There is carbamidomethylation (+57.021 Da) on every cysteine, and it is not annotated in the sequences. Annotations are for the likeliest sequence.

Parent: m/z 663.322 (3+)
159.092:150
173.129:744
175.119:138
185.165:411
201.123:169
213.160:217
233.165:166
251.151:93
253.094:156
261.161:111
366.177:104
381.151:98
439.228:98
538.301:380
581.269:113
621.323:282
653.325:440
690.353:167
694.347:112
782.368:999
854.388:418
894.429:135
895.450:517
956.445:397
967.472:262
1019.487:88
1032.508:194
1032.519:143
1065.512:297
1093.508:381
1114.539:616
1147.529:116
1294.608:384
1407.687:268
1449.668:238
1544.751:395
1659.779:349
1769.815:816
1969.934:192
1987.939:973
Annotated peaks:
- y1 +R, 175.119
- y3 +TY, 439.228
- y4 +V, 538.301
- y5 +D, 653.325
- y6 +E, 782.368
- y7 +L, 895.450
- y8 +H, 1032.508
- y9 +D, 1147.529
- y10 +F, 1294.608
- y11 +I, 1407.687
- y12 +H, 1544.751
- y13 +D, 1659.779
- y14 2+ +Q, 894.429
- b2 +SL, 201.123
- b5 +QDH, 581.269
- b6 +I, 694.347
- b8 +FD, 956.445
- b9 +H, 1093.508
- y14-H2O, 1769.815
- a2, 173.129
- a9, 1065.512
- precursor, 1987.939
- internal IF-CO, 233.165
- internal HI, 251.151
- internal DH, 253.094
- internal IF, 261.161
- internal DHI, 366.177
- internal QDH, 381.151
Potential peptides:
* SLQDHIFDHLEDVTYR, confident, 99%
Calculated monoisotopic mass: 1986.9436 Da | Intensity explained: 74% | Backbone bonds with an ion: 13 of 15 | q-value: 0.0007 | Protein's organism: Sordaria macrospora | Measured neutral mass: 1986.944 Da | Order taken from the database: S1-L2, T14-Y15

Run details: The origin of the sample is Sordaria macrospora. The study asks which proteins interact with the putative nucleoporin POM33 in Sordaria macrospora, and whether it anchors the STRIPAK complex. TagRFP-T pulldowns from a POM33-TagRFP-T complemented deletion strain were compared with a free TagRFP-T control strain, with three biological replicates in two independent experiments, followed by label-free quantification. Proteins were subjected to digestion with trypsin. What were the spectra measured on? Q Exactive HF. Charge deconvolution was applied to those fragments whose charge was readable.